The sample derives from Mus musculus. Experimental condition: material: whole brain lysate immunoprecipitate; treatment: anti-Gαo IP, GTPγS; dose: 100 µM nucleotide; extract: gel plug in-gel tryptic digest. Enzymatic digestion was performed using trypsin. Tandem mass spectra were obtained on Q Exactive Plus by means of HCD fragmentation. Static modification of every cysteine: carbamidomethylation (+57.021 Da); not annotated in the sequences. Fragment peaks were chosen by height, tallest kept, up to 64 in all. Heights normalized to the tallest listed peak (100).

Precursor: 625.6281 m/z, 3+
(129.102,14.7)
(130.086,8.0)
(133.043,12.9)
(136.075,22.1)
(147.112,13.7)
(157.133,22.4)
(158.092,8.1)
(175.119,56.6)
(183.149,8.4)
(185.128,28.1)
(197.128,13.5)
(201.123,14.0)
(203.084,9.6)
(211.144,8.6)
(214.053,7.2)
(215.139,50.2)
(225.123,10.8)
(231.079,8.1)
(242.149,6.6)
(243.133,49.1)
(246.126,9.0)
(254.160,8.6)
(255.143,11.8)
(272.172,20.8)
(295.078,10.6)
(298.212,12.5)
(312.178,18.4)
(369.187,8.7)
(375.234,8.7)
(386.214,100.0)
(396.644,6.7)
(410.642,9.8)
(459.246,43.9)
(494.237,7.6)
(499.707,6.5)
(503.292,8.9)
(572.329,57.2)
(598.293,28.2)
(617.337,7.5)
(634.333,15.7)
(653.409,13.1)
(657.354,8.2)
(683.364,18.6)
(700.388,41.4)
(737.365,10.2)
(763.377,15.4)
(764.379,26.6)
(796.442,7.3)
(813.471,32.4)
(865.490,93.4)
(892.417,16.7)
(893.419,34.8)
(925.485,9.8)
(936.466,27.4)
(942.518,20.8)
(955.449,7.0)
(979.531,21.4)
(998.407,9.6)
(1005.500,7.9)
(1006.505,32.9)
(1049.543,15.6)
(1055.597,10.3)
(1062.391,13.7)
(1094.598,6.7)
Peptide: M[+15.9949]M[+15.9949]LDHCLELQLFHR
ID confidence: 0.99
Calculated mass: 1873.8637 Da | Error: -0.7 ppm | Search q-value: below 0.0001 | Protein's organism: Mus musculus | Observed mass: 1873.862 Da
Fragment matches:
| m/z | ion |
|---|---|
| 175.119 | y1 |
| 312.178 | y2 |
| 459.246 | y3 |
| 572.329 | y4 |
| 700.388 | y5 |
| 813.471 | y6 |
| 942.518 | y7 |
| 1055.597 | y8 |
| 295.078 | b2 |
| 410.642 | b6++ |
| 158.092 | y1-NH3 |
| 683.364 | y5-NH3 |
| 796.442 | y6-NH3 |
| 925.485 | y7-NH3 |
| 231.079 | b2-CH4SO |
| 998.407 | b8-CH4SO |
| 133.043 | immonium C(cam) |